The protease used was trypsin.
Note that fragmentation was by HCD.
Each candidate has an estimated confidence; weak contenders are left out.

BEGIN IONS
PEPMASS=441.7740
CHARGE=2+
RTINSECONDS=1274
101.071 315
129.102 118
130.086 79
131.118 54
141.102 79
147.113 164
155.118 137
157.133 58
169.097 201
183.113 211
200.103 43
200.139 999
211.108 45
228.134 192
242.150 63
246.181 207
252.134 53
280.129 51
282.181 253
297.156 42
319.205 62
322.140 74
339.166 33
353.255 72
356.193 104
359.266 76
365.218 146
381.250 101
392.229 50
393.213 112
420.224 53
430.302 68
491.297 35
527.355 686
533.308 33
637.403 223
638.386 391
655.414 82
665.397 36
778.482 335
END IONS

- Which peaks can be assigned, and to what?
  immonium Q = 101.071; y1-18 = 129.102; y1-17 = 130.086; PA-28 internal = 141.102; y1 = 147.113; PA internal = 169.097; a2 = 200.139; b2-17 = 211.108; b2 = 228.134; LQ internal = 242.150; y2 = 246.181; PAI internal = 282.181; QPA internal = 297.156; b3-17 = 339.166; b3 = 356.193; y3 = 359.266; PAIV internal = 381.250; y4 = 430.302; y5 = 527.355; y6-17 = 638.386; y6 = 655.414

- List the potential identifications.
  1. NLQPAIVK, near certain

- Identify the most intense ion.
  Ion: a2. m/z: 200.139. Corresponds to the first 2 residues (NL), charge 1+, minus CO.

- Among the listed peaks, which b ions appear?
  b2 and b3.